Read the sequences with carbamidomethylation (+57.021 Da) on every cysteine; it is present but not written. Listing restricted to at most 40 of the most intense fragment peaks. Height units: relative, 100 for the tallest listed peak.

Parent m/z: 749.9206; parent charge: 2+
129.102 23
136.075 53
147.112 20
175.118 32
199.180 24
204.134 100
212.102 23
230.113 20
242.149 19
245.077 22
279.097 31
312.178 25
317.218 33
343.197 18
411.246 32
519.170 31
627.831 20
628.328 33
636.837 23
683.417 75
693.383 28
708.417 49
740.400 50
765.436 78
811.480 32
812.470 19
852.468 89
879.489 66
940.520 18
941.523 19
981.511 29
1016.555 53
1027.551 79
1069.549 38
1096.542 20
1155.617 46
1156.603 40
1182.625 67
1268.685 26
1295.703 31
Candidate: ILQQHGYATGLIGK, 99%
Modified residues: none
Chemical formula: C68H111N19O19
Error: -2.5 ppm
Share of listed intensity explained: 40%
Bond coverage: 8 of 13
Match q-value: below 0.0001
From protein: Arylsulfatase D (ARSD, P51689)
Location: 135-148
Observed mass: 1497.827 Da
Order not shown by the fragments: G6-G10
Peak identities:
- y1-H2O, 129.102
- Y immonium, 136.075
- y1, 147.112
- a2, 199.180
- y2, 204.134
- y3, 317.218
- y12-H2O²⁺, 627.831
- y12-NH3²⁺, 628.328
- y12²⁺, 636.837
- y13²⁺, 693.383
- y9, 879.489
- y10, 1016.555
- b10, 1069.549
- b11, 1182.625
- b12, 1295.703
Likely also present: QTLQSEQPLQVAR, charge 2, m/z 749.40; its peaks: y1 175.118, b2 230.113, b3 343.197, y6 683.417, y7 811.480, y8 940.520, y9 1027.551, y10 1155.617

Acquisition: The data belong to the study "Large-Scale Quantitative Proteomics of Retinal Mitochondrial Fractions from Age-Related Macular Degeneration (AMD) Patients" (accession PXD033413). Species of origin: Homo sapiens. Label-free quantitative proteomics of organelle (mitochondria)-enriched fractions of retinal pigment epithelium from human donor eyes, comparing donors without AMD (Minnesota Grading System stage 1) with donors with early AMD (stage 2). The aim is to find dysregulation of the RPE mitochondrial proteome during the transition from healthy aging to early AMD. Sample conditions: material: retinal pigment epithelium, organelle-enriched fraction; clinical group: early AMD (Minnesota Grading System stage 2). The digesting enzyme was trypsin. The instrument was Orbitrap Fusion Lumos.